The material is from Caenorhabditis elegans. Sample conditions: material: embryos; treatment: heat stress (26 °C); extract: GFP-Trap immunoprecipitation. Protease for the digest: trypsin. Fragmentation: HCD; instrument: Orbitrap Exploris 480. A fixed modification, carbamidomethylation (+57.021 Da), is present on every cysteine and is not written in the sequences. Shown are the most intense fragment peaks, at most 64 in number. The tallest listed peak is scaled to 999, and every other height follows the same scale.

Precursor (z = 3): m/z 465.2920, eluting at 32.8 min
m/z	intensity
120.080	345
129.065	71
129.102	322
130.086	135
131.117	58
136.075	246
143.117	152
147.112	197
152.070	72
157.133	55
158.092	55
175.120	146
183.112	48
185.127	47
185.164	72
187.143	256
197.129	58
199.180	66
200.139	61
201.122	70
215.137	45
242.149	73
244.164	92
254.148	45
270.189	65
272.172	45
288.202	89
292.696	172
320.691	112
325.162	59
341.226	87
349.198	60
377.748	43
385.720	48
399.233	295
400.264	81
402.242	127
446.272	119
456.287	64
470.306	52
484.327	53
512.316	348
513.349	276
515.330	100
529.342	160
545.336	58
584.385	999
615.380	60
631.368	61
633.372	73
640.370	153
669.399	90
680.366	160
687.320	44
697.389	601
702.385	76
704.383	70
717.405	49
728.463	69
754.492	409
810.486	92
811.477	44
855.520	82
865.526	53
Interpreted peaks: 147.112: y1 +K, 244.164: y2 +P, 400.264: y3 +R, 513.349: y4 +I, 584.385: y5 +A, 292.696: y5++, 754.492: y7 +GI, 377.748: y7++, 270.189: b2 +RL, 399.233: b3 +E, 512.316: b4 +L, 640.370: b5 +Q, 320.691: b5++, 697.389: b6 +G, 349.198: b6++, 810.486: b7 +I, 129.102: y1-H2O, 130.086: y1-NH3, 865.526: y8-NH3, 680.366: b6-NH3, 615.380: b11-H2O++, 669.399: a6, 157.133: internal-IA-CO, 185.127: internal-IA, 242.149: internal-LQ, 341.226: internal-AIR
Best hit: RLELQGIAIRPK
Confidence: very high, 99%
Other possibilities: none found
Mods: none
Chemical formula: C62H112N20O16
Calculated monoisotopic mass: 1392.8565 Da
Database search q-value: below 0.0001
Taxon: Caenorhabditis elegans
Order not shown by the fragments: R1-L2